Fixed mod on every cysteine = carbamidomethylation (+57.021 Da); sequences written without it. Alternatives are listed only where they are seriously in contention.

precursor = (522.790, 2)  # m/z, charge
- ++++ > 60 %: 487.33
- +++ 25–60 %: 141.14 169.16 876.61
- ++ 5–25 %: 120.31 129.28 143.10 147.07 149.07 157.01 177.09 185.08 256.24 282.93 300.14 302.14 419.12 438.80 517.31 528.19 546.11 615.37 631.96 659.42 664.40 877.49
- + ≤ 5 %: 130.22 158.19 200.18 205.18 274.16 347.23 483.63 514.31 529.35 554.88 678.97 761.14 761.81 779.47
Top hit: APPDFSVLAK
Confidence: 99%
Modifications: none | Formula: C49H77N11O14 | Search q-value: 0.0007 | Neutral mass: 1043.565 Da | Order not shown by the fragments: V7-A9
Marked peaks: y1 at 147.07, y5 at 517.31, y6 at 664.40, y7 at 779.47, y8 at 876.61, y8²⁺ at 438.80, y9²⁺ at 487.33, b2 at 169.16, b5 at 528.19, b6 at 615.37, y1-H2O at 129.28, y2-H2O at 200.18, a2 at 141.14, Imm-F at 120.31, y8 iso1 at 877.49

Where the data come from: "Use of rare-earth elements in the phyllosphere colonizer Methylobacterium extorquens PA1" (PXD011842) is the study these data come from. Organism(s): Methylorubrum extorquens PA1. Experimental condition: strain: PA1; material: bacterial cells. Proteins were proteolysed with trypsin. Data were collected with HCD fragmentation on Orbitrap Fusion. Fragment m/z values are accurate only to about 0.5.